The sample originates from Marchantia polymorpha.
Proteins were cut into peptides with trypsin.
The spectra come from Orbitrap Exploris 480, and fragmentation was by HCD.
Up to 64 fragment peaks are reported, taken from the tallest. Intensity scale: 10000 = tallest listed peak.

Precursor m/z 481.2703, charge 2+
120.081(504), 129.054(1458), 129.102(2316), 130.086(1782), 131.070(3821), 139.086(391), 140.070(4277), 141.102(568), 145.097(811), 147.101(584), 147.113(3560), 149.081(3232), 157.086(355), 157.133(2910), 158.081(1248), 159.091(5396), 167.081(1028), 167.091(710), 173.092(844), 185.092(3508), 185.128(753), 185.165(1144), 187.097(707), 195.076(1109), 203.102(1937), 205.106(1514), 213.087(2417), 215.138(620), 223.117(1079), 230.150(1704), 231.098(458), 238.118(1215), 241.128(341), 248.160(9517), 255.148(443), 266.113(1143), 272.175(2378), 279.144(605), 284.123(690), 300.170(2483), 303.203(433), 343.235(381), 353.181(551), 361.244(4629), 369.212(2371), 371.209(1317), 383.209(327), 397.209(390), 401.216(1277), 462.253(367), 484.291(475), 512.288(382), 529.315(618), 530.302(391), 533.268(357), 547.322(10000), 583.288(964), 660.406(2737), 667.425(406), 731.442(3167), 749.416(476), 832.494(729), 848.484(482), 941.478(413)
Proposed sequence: ETAIWLTK
Estimated probability: 99%
Calculated monoisotopic mass: 960.5280 Da
Matched intensity: 64%
Bonds covered: 7 of 7
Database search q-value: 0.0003
Observed mass: 960.526 Da
Labelled peaks: 129.102 y1-H2O | 130.086 y1-NH3 | 145.097 internal TA-CO | 147.113 y1 | 157.133 internal AI-CO | 159.091 W immonium | 173.092 internal TA | 185.128 internal AI | 203.102 a2 | 213.087 b2-H2O | 215.138 internal LT | 230.150 y2-H2O | 231.098 b2 | 248.160 y2 | 272.175 internal IW-CO | 284.123 b3-H2O | 300.170 internal IW | 343.235 y3-H2O | 361.244 y3 | 371.209 internal AIW | 383.209 internal WLT-H2O | 397.209 b4-H2O | 401.216 internal WLT | 484.291 internal AIWL | 529.315 y4-H2O | 547.322 y4 | 583.288 b5-H2O | 660.406 y5 | 731.442 y6 | 832.494 y7